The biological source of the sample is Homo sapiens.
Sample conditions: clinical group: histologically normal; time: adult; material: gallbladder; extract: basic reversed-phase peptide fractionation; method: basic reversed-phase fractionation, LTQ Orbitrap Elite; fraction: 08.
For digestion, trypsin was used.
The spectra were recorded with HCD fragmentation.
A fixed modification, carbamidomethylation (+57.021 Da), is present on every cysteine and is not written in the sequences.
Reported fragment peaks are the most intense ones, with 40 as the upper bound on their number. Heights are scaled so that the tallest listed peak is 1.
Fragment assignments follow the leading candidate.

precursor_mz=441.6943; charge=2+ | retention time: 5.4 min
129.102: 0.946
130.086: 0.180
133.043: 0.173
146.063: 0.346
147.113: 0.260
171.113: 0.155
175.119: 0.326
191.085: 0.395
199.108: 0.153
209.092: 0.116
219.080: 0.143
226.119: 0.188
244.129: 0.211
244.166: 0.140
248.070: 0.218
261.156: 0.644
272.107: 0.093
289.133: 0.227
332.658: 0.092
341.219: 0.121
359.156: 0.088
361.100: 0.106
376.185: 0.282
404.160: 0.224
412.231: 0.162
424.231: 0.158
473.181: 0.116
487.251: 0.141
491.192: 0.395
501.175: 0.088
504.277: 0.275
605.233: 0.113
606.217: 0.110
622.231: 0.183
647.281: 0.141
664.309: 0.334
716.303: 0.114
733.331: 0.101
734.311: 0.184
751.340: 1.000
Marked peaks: y1 +K (147.113), y2 +N (261.156), y3 +D (376.185), y4 +K (504.277), y5 +C (664.309), y5^2+ (332.658), y6 +S (751.340), b2 +MS (219.080), b5 +CKD (622.231), y1-H2O (129.102), y1-NH3 (130.086), y2-NH3 (244.129), y3-NH3 (359.156), y4-NH3 (487.251), y5-NH3 (647.281), y6-H2O (733.331), y6-NH3 (734.311), b3-H2O (361.100), a2 (191.085), int SC (248.070), int CK (289.133), int CKD (404.160), int SCKD (491.192), imm(C(cam)) (133.043)
Candidates, best first: {"MSCKDNK": "near certain"}
PTMs: only the fixed ones; Elemental formula: C33H59N11O13S2; Precursor error: +0.6 ppm; Share of listed intensity explained: 74%; Bond coverage: 6 of 6; Organism: Homo sapiens; Measured neutral mass: 881.374 Da